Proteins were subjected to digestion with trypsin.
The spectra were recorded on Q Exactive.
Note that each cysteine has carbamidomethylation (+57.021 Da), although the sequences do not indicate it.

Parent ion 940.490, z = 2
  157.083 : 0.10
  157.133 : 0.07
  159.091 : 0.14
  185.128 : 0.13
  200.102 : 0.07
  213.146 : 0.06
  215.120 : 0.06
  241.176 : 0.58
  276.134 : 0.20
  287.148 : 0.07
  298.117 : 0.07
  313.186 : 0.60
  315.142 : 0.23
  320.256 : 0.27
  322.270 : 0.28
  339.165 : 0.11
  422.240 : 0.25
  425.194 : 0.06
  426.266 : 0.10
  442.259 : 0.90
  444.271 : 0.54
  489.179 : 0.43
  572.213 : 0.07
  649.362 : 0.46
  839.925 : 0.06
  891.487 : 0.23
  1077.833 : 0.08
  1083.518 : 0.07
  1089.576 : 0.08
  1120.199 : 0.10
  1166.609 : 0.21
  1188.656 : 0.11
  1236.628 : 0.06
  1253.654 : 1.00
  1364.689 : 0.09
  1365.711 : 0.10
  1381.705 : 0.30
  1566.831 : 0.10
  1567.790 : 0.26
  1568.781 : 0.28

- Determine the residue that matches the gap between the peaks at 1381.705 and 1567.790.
  The gap comes to 186.085. The residue that fits is tryptophan (W), residue mass 186.079.

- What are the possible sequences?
  * IAQWQSFQLEGGLKQF	very strong

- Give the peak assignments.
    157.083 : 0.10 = unassigned
  157.133 : 0.07 = a(2)
  159.091 : 0.14 = imm(W)
  185.128 : 0.13 = b(2)
  200.102 : 0.07 = int AQ
  213.146 : 0.06 = unassigned
  215.120 : 0.06 = unassigned
  241.176 : 0.58 = unassigned
  276.134 : 0.20 = y(2)-H2O
  287.148 : 0.07 = int QW-CO
  298.117 : 0.07 = unassigned
  313.186 : 0.60 = b(3)
  315.142 : 0.23 = int QW
  320.256 : 0.27 = unassigned
  322.270 : 0.28 = unassigned
  339.165 : 0.11 = unassigned
  422.240 : 0.25 = y(3)
  425.194 : 0.06 = unassigned
  426.266 : 0.10 = unassigned
  442.259 : 0.90 = unassigned
  444.271 : 0.54 = unassigned
  489.179 : 0.43 = unassigned
  572.213 : 0.07 = unassigned
  649.362 : 0.46 = y(6)
  839.925 : 0.06 = y(14)-NH3 2+
  891.487 : 0.23 = y(8)
  1077.833 : 0.08 = unassigned
  1083.518 : 0.07 = unassigned
  1089.576 : 0.08 = unassigned
  1120.199 : 0.10 = unassigned
  1166.609 : 0.21 = y(10)
  1188.656 : 0.11 = unassigned
  1236.628 : 0.06 = y(11)-NH3
  1253.654 : 1.00 = y(11)
  1364.689 : 0.09 = y(12)-NH3
  1365.711 : 0.10 = unassigned
  1381.705 : 0.30 = y(12)
  1566.831 : 0.10 = unassigned
  1567.790 : 0.26 = y(13)
  1568.781 : 0.28 = y(13) M+1

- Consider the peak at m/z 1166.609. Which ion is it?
  The ion y(10) accounts for m/z 1166.609: the last 10 residues (FQLEGGLKQF), charge 1+.

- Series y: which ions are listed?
  y3, y6, y8, y10, y11, y12 and y13.

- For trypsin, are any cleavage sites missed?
  Total missed: 1 (after K14).